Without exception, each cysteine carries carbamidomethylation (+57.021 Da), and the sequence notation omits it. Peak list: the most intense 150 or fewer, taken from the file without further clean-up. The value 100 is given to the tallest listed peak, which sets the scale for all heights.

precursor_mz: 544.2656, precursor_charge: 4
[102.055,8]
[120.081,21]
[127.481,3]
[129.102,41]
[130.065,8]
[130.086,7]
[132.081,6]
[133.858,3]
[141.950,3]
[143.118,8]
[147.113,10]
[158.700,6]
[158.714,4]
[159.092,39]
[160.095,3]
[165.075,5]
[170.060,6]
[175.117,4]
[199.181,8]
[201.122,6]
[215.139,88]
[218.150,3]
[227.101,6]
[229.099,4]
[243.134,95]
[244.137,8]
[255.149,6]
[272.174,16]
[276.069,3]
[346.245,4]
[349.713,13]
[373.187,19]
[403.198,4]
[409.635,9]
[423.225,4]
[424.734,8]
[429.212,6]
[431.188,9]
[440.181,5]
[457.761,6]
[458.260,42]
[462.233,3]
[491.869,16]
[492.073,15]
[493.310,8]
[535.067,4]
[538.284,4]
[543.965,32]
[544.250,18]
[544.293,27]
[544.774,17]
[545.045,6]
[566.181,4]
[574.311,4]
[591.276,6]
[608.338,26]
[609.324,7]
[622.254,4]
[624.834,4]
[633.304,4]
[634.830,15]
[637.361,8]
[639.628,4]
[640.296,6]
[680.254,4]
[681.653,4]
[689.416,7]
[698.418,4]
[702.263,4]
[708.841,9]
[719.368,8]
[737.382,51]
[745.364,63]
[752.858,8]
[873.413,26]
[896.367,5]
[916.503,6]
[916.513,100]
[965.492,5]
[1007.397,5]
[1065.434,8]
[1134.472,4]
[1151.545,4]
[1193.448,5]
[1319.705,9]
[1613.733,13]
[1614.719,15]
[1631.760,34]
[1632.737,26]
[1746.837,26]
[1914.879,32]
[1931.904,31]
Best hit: IEWLESHQDADIEDFKAK
Probability correct: 99%
Mods: none
Calculated mass: 2173.0328 Da
Precursor error: +0.2 ppm
Bonds covered: 12 of 17
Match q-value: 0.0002
Source protein: Endoplasmic reticulum chaperone BiP (HSPA5, P11021)
Organism: Homo sapiens
Measured neutral mass: 2173.033 Da
Ion assignments: 102.055 is imm(E); 120.081 is imm(F); 129.102 is y1-18; 130.086 is y1-17; 147.113 is y1; 159.092 is imm(W); 160.095 is imm(W) 13C; 201.122 is y2-17; 215.139 is a2; 218.150 is y2; 243.134 is b2; 244.137 is b2 13C; 346.245 is y3; 429.212 is b3; 462.233 is internal-DFKA; 493.310 is y4; 608.338 is y5; 708.841 is y12^2; 719.368 is y6-18; 737.382 is y6; 873.413 is y15^2; 965.492 is y8; 1151.545 is y10; 1614.719 is y14-18; 1632.737 is y14; 1914.879 is y16-17; 1931.904 is y16

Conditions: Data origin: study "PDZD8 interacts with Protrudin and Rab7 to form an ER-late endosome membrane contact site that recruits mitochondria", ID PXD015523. The sample was prepared from Homo sapiens. The proteins underwent trypsin digestion. Mass spectrometer: Q Exactive Plus. Note that fragments of known charge are reported as if singly charged.